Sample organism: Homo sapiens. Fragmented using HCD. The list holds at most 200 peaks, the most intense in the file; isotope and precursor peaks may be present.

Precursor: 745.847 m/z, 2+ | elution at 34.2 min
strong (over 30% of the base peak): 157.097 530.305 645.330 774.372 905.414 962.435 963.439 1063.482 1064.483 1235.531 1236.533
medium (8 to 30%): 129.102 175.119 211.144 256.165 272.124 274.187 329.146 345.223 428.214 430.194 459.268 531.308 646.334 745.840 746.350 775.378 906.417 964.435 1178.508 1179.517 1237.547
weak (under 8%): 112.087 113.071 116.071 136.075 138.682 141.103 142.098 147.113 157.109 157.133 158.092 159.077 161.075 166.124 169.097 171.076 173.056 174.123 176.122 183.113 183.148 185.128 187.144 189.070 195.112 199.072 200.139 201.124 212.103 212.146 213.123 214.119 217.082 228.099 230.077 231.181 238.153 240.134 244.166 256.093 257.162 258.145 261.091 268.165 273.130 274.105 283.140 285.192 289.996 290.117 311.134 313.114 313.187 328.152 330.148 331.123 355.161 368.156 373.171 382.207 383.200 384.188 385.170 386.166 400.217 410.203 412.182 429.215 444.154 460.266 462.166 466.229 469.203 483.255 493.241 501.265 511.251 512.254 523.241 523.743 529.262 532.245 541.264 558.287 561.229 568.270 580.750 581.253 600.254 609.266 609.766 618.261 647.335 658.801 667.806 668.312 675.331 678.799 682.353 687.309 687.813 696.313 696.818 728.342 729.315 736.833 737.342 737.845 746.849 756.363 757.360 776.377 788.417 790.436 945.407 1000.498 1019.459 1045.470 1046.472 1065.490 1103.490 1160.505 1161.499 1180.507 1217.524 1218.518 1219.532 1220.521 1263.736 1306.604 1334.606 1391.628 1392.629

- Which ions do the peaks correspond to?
  112.087 immonium R-17 | 129.102 a2 | 157.097 b2 | 157.109 y1-18 | 158.092 y1-17 | 159.077 int. TG | 161.075 int. GM-28 | 173.056 int. GD | 175.119 y1 | 176.122 y1 iso1 | 189.070 int. GM | 199.072 int. DT-18 | 214.119 int. GVG | 217.082 int. DT | 238.153 b3-18 | 256.093 int. GDT-18 | 256.165 b3 | 257.162 y2-17 | 261.091 int. ME | 272.124 int. VGD | 273.130 int. VGD iso1 | 274.105 int. GDT | 274.187 y2 | 285.192 a4 | 290.117 int. TGM | 313.187 b4 | 329.146 int. GVGD | 330.148 int. GVGD iso1 | 331.123 int. GDTG | 345.223 y3 | 373.171 int. VGDT | 400.217 a5 | 410.203 b5-18 | 428.214 b5 | 429.215 b5 iso1 | 459.268 y4 | 501.265 a6 | 511.251 b6-18 | 512.254 b6-18 iso1 | 523.241 y10-18(2+) | 523.743 y10-18(2+) iso1 | 529.262 b6 | 530.305 y5 | 531.308 y5 iso1 | 532.245 y10(2+) | 568.270 b7-18 | 580.750 y11-18(2+) | 581.253 y11-18(2+) iso1 | 609.266 y12-18(2+) | 609.766 y12-18(2+) iso1 | 645.330 y6 | 646.334 y6 iso1 | 647.335 y6 iso2 | 658.801 y13-18(2+) | 667.806 y13(2+) | 668.312 y13(2+) iso1 | 687.309 y14-18(2+) | 687.813 y14-18(2+) iso1 | 696.313 y14(2+) | 696.818 y14(2+) iso1 | 756.363 y7-18 | 757.360 y7-18 iso1 | 774.372 y7 | 775.378 y7 iso1 | 776.377 y7 iso2 | 905.414 y8 | 906.417 y8 iso1 | 945.407 y9-17 | 962.435 y9 | 963.439 y9 iso1 | 964.435 y9 iso2 | 1045.470 y10-18 | 1046.472 y10-18 iso1 | 1063.482 y10 | 1064.483 y10 iso1 | 1065.490 y10 iso2 | 1160.505 y11-18 | 1161.499 y11-18 iso1 | 1178.508 y11 | 1179.517 y11 iso1 | 1235.531 y12 | 1236.533 y12 iso1 | 1237.547 y12 iso2 | 1334.606 y13 | 1391.628 y14 | 1392.629 y14 iso1

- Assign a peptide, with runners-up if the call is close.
  VGVGDTGMEDANAVR
Confidence in the match: 0.99